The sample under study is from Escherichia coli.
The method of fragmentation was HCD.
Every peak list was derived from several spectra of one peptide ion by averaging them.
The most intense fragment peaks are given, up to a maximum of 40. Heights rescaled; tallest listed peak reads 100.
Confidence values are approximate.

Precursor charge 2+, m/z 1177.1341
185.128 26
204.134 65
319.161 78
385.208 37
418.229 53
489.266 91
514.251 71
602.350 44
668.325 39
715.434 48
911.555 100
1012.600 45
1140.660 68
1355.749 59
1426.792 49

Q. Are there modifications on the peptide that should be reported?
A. No, none.

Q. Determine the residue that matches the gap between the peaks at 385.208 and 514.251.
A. The spacing of 129.043 matches glutamate (E), whose residue mass is 129.043.

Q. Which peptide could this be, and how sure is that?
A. AIEAEITAQASQGATPVLLAVDGK
Probability correct: 99%

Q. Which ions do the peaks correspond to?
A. [(185.128, "b2"), (204.134, "y2"), (319.161, "y3"), (385.208, "b4"), (418.229, "y4"), (489.266, "y5"), (514.251, "b5"), (602.350, "y6"), (715.434, "y7"), (911.555, "y9"), (1012.600, "y10"), (1140.660, "y12"), (1355.749, "y14"), (1426.792, "y15")]

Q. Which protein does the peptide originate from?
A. Copper-exporting P-type ATPase (copA, Q59385), residues 617 to 640.